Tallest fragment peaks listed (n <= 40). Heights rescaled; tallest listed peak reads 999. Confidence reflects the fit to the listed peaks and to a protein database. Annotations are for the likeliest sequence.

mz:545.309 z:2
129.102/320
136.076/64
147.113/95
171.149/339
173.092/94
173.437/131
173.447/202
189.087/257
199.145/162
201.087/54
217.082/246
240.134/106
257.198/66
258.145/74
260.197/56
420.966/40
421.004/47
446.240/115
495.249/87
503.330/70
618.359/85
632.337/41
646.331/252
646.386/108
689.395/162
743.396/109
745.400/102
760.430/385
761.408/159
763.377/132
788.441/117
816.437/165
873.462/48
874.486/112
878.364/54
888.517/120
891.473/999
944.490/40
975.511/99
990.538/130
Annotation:
m/z 147.113: y1 +K
m/z 260.197: y2 +L
m/z 503.330: y4 +RS
m/z 618.359: y5 +D
m/z 689.395: y6 +A
m/z 760.430: y7 +A
m/z 891.473: y8 +M
m/z 446.240: y8^2
m/z 990.538: y9 +V
m/z 199.145: b2 +VV
m/z 129.102: y1-18
m/z 873.462: y8-18
m/z 171.149: a2
What it could be:
#1 VVMAADRSLK 99%
Modified residues: none
Elemental formula: C46H84N14O14S
Explained intensity: 49%
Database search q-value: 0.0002
From protein: Testis-specific Y-encoded-like protein 1 (TSPYL1, Q9H0U9)
Protein positions: 113-122
Species: Homo sapiens
Probably co-isolated: RVFQDVAQK/2 at m/z 545.80, with b5 646.331, b6 745.400, b7 816.437, b8 944.490

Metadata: Sample origin: Homo sapiens. The spectra come from peptides that were not subjected to protease digestion. Spectra from Orbitrap Fusion.